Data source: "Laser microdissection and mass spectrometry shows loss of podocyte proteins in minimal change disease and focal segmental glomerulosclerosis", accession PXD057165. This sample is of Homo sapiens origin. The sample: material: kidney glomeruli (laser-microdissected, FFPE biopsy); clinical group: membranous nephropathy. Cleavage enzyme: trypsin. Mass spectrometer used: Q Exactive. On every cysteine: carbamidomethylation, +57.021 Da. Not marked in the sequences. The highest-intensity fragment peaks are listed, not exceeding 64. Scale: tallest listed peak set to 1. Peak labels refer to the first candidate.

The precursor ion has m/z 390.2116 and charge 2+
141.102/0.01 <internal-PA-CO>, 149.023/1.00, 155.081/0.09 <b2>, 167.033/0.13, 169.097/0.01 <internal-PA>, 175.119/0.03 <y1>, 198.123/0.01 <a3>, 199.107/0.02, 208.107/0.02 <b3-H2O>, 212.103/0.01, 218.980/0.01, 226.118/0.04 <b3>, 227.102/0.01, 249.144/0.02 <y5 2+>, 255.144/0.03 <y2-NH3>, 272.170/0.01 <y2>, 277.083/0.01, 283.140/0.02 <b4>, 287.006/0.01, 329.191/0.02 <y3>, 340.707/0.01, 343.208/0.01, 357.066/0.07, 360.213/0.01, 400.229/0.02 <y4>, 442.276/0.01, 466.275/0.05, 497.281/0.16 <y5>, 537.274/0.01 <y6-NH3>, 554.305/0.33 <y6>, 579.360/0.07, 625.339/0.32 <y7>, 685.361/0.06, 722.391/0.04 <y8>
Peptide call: GPAGPAGPR
Probability correct: 0.60
Not ruled out: GAPGPAGPR 0.15; anything else 0.25
Observed mass: 778.409 Da